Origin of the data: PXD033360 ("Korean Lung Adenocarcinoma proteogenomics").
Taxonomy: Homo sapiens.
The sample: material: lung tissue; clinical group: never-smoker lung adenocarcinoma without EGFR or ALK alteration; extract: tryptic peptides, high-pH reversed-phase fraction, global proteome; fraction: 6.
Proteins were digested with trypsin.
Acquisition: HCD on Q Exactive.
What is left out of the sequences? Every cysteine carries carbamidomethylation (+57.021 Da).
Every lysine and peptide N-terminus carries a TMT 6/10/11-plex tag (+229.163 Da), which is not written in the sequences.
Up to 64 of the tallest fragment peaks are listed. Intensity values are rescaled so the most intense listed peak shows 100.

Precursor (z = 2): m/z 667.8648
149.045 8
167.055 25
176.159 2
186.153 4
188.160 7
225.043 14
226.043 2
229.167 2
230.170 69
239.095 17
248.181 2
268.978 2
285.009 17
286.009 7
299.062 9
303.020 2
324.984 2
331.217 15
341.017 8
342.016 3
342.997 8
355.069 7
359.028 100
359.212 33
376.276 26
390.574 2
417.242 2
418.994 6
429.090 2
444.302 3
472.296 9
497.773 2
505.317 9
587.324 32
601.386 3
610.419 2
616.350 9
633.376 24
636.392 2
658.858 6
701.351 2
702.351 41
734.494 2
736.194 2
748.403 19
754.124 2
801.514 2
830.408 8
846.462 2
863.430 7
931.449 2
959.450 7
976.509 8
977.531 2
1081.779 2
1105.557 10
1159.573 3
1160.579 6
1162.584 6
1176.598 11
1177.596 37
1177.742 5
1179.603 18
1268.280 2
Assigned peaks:
mz,ion
376.28,y1
505.32,y2
633.38,y3
748.40,y4
863.43,y5
976.51,y6
359.21,b1
472.30,b2
587.32,b3
702.35,b4
830.41,b5
959.45,b6
616.35,y3-NH3
331.22,a1
444.30,a2
658.86,precursor-H2O^2+
230.17,intact tag
Proposed peptide: ELDDQEK
Reliability: 0.99
PTMs: only the fixed ones
Chemical formula: C51[13C]8H97N11[15N]2O21
Theoretical neutral mass: 1333.7131 Da
Mass error: +1.5 ppm
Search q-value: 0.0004
Protein match: Periplakin (PPL, O60437)
Residues: 363-369
Taxon: Homo sapiens
Order not fixed by the main ion series: none